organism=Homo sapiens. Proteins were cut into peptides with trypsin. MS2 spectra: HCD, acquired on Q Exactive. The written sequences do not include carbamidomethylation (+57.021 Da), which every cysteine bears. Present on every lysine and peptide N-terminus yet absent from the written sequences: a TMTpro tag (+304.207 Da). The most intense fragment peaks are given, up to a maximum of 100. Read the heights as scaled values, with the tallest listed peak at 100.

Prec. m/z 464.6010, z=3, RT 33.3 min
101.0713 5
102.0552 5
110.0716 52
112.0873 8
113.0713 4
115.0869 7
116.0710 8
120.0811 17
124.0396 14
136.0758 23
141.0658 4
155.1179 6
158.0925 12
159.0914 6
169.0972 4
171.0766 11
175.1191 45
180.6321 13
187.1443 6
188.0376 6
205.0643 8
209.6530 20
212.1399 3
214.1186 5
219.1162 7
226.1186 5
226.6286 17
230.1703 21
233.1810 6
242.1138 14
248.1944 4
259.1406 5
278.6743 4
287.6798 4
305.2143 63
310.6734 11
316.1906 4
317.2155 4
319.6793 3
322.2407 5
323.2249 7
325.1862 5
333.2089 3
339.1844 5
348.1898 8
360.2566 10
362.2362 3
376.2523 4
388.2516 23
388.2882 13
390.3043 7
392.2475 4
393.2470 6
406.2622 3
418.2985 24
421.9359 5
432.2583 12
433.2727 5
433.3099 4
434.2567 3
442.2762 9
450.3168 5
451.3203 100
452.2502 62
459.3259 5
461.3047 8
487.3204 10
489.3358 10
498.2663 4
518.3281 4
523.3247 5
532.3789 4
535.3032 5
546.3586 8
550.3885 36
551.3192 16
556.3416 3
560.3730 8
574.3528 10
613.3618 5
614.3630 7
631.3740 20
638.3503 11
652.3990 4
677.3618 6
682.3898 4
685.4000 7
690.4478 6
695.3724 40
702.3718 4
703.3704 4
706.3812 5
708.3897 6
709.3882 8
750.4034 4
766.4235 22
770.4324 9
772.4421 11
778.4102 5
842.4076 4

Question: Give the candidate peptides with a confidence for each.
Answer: M[+15.9949]VSGM[+15.9949]VK (firm)

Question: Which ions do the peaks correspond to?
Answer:
tag ion	305.21
y1-H2O	433.31
y1	451.32
b1	452.25
b2-CH4SO	487.32
a2	523.32
y2-H2O	532.38
y2	550.39
b2	551.32
b3-CH4SO	574.35
b4-CH4SO	631.37
b3	638.35
b4-H2O	677.36
y4-CH4SO	690.45
b4	695.37
b5-CH4SO	778.41
b5	842.41

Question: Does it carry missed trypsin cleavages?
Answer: Zero missed sites.

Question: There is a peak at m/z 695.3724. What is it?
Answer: m/z: 695.3724 | Ion: b4 | Description: the first 4 residues (MVSG), charge 1+

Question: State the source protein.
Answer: Lysine--tRNA ligase (KARS1, Q15046), residues 357 to 363.